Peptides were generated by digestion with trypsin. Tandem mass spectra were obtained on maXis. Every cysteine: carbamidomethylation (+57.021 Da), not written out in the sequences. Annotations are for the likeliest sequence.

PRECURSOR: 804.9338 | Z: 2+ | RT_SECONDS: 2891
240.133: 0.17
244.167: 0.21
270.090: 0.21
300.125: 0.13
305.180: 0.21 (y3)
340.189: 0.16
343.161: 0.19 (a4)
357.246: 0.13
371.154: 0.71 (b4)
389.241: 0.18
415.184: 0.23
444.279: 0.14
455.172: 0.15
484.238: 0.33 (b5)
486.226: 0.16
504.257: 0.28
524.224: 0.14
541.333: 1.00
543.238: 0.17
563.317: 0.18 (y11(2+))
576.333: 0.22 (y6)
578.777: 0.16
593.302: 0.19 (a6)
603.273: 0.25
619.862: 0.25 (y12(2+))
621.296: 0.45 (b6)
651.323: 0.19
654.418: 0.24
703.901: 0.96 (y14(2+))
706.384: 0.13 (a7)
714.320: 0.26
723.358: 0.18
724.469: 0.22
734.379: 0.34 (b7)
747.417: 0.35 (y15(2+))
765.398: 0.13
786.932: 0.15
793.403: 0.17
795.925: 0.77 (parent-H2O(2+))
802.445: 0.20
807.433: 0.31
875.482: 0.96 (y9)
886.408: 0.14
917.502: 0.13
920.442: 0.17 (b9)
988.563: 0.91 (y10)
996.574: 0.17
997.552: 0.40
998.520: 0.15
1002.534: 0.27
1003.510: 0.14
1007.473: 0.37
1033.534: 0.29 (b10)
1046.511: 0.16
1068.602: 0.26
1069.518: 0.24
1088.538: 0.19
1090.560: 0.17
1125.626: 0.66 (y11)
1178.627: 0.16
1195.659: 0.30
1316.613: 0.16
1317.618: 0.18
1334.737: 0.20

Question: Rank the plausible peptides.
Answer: DSPALHIADLTVASAK
P(correct): 0.99
Competing matches: -
Likely co-fragmented peptide: GDLEQANEVLPSIPK/2 at m/z 805.43, with y2 (244.167), y3 (357.246), b4 (415.184), y4 (444.279), y5 (541.333), b5 (543.238), y6 (654.418), y9 (996.574), b10 (1069.518), y11 (1195.659)